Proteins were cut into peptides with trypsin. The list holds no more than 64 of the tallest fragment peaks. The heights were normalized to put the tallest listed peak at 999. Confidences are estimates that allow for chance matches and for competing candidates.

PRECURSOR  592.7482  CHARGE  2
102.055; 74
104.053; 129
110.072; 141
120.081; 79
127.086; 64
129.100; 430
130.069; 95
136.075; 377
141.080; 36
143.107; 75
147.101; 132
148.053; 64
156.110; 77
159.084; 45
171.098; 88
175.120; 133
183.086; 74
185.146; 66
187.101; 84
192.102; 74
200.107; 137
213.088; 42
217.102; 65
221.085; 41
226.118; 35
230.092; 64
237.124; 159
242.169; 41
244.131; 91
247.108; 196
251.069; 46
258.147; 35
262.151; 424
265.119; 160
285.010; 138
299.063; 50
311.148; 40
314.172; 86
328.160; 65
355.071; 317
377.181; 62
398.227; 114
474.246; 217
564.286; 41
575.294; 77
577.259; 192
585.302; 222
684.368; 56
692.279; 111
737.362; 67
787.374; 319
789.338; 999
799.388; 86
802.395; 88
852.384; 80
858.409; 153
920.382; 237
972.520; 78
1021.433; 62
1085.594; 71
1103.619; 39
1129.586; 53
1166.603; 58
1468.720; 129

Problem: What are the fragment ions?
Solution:
- y1 +R, 175.12
- y2 +S, 262.15
- y3 +D, 377.18
- y5 +AE, 577.26
- y6 +D, 692.28
- y7 +P, 789.34
- y8 +M, 920.38
- y9 +T, 1021.43
- b2 +YT, 265.12
- b2-H2O, 247.11
- a2, 237.12
- imm(E), 102.06
- imm(M), 104.05
- imm(Y), 136.08

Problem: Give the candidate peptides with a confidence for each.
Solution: YTMPDAEDSR
Estimated confidence: 99%

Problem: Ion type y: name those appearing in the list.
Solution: y1, y2, y3, y5, y6, y7, y8 and y9.

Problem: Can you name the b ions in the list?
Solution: b2.